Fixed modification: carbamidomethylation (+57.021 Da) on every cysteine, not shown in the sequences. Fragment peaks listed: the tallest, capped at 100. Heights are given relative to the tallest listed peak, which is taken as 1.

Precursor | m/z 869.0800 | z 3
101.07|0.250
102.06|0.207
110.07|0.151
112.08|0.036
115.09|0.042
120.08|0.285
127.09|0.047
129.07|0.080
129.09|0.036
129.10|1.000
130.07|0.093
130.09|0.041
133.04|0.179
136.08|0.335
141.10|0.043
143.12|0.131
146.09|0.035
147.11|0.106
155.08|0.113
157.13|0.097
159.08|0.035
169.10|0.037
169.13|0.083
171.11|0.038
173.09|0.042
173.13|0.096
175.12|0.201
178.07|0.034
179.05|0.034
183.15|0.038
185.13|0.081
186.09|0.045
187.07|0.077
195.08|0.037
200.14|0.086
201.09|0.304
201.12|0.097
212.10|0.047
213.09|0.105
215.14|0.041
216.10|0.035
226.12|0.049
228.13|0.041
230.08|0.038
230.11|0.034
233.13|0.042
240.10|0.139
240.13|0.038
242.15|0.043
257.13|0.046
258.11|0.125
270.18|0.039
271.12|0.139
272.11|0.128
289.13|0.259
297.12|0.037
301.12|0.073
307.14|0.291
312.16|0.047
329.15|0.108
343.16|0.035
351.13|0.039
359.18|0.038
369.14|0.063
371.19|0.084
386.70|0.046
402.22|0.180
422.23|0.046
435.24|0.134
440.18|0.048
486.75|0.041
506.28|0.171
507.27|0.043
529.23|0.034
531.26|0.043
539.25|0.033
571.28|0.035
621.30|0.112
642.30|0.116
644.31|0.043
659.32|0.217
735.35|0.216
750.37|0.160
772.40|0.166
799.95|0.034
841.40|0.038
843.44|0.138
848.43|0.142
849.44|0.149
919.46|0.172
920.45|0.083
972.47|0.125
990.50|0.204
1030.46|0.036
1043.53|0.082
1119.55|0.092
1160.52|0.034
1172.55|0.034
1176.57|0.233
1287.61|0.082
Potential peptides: {"CKLEGAIAEAEQ(+0.98)QGEAALNDAKCK": "possible", "CKLEGAIAEAEQQGEAALNDAKCK as its M+1 isotope": "unlikely", "CKLEGAIAEAEQQ(+0.98)GEAALNDAKCK": "unlikely"}
Protein: Keratin, type II cuticular Hb2 (KRT82, Q9NSB4)
Species: Homo sapiens
Precursor neutral mass: 2604.218 Da
Fragment matches for the first candidate: Q immonium at 101.07; E immonium at 102.06; y1-H2O at 129.10; y1-NH3 at 130.09; a1 at 133.04; y1 at 147.11; int(EGA-H2O) at 240.10; int(GAI) at 242.15; b4-H2O++ at 257.13; int(EGA) at 258.11; b2-H2O at 271.12; b2-NH3 at 272.11; b2 at 289.13; int(NDA) at 301.12; y2 at 307.14; int(GEAA) at 329.15; int(LND) at 343.16; y6-H2O++ at 359.18; int(LEGA) at 371.19; b7++ at 386.70; b3 at 402.22; b8++ at 422.23; y3 at 435.24; b9++ at 486.75; y4 at 506.28; b4 at 531.26; y5 at 621.30; y12-NH3++ at 644.31; b6 at 659.32; y6 at 735.35; b7 at 772.40; b8 at 843.44; y7 at 848.43; y8 at 919.46; b9 at 972.47; y9 at 990.50; b10 at 1043.53; y10 at 1119.55; b11 at 1172.55; y11 at 1176.57; y12-NH3 at 1287.61

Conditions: In terms of species, the sample is from Homo sapiens. Conditions of this sample: material: peripheral blood mononuclear cells; treatment: inflammatory stimulation; extract: nuclear proteins; method: Q Exactive LC-MS/MS. The proteins had been digested by trypsin. Fragmentation type: HCD.